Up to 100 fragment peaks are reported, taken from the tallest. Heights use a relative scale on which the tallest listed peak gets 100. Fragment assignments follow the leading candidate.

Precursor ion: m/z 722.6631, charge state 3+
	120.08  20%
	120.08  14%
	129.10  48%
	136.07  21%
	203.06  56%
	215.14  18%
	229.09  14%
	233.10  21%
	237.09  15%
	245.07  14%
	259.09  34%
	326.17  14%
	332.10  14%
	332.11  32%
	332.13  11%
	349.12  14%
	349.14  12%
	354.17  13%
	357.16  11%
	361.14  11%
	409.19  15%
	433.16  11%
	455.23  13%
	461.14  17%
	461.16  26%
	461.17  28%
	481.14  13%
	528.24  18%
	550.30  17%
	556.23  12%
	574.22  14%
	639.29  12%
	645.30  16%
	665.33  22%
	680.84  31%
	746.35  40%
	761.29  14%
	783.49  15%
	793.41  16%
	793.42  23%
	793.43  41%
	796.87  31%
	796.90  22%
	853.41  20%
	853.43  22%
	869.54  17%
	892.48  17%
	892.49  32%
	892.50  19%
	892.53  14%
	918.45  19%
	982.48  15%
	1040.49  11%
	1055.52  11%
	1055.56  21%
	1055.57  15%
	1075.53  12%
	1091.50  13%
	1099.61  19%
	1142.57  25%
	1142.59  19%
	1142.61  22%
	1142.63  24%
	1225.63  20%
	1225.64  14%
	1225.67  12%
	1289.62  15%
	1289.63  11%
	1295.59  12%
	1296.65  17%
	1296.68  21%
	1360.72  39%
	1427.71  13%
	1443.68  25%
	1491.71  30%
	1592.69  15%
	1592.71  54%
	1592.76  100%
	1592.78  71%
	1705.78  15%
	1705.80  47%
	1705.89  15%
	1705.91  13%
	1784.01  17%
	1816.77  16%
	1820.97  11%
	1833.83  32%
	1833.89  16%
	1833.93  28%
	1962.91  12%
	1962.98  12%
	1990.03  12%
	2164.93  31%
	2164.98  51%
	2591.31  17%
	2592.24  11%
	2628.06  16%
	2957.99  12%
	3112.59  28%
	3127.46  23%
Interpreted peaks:
550.30 y_4
665.33 y_5
793.42 y_6
892.49 y_7
1055.56 y_8
1142.59 y_9
1289.62 y_10
645.30 y_10 2+
680.84 y_11 2+
1491.71 y_12
746.35 y_12 2+
1592.76 y_13
796.87 y_13 2+
1705.80 y_14
853.41 y_14 2+
982.48 y_16 2+
203.06 b_2
332.11 b_3
461.16 b_4
574.22 b_5
1225.63 y_10-CH4SO
1296.65 y_11-CH4SO
1427.71 y_12-CH4SO
556.23 b_5-H2O
433.16 a_4
120.08 imm F
Assignment: SDEELTMAM[+15.9949]SYVKDDIFR - confident
Theoretical neutral mass: 2164.9657 Da
Explained intensity: 33%
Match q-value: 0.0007
From protein: Sequestosome-1 (SQSTM1, Q13501)
Position in protein: 79-96
Measured neutral mass: 2164.967 Da
Residues the ladder does not order: S1-D2, D15-R18

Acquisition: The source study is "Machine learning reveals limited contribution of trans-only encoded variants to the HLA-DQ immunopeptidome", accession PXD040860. The material is from Homo sapiens. The sample: run type: fraction series; strain: IHW09013; material: HLA-homozygous B lymphoblastoid cells; medium: RPMI with 15% fetal bovine serum and sodium pyruvate; extract: HLA-DQ-bound peptides (SPVL3 antibody affinity eluate); fraction: RP-HPLC fraction 27. No protease digestion was performed before the peptides were measured. Instrument: TripleTOF 5600.